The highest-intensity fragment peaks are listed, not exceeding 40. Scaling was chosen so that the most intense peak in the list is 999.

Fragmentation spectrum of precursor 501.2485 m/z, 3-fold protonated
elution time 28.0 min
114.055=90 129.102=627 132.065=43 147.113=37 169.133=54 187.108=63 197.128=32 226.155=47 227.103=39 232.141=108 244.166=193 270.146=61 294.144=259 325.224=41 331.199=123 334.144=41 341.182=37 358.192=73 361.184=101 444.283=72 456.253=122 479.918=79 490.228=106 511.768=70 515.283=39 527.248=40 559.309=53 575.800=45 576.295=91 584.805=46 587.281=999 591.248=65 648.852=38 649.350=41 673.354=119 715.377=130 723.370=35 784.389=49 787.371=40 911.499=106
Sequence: M(ox)K(cm)QEPVKPEEGR
Conf.: 0.75
Precursor neutral mass: 1500.724 Da
Matched peaks:
* 232.14 = y(2)
* 361.18 = y(3)
* 490.23 = y(4)
* 587.28 = y(5)
* 294.14 = y(5)^2
* 715.38 = y(6)
* 358.19 = y(6)^2
* 911.50 = y(8)
* 456.25 = y(8)^2
* 584.81 = y(10)^2
* 334.14 = b(2)
* 591.25 = b(4)
* 787.37 = b(6)
* 511.77 = y(9)-18^2
* 575.80 = y(10)-18^2
* 576.30 = y(10)-17^2
* 270.15 = b(2)-64
* 527.25 = b(4)-64
* 723.37 = b(6)-64
* 479.92 = p-64^3
* 169.13 = internal PV-28
* 197.13 = internal PV
* 226.16 = internal KP
* 227.10 = internal EP
* 325.22 = internal PVK

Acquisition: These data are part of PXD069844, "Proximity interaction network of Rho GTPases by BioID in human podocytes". Sample: Homo sapiens. Experimental condition: material: immortalized podocytes, streptavidin pulldown. Digestion: trypsin. Mass spectrometer: Orbitrap Fusion.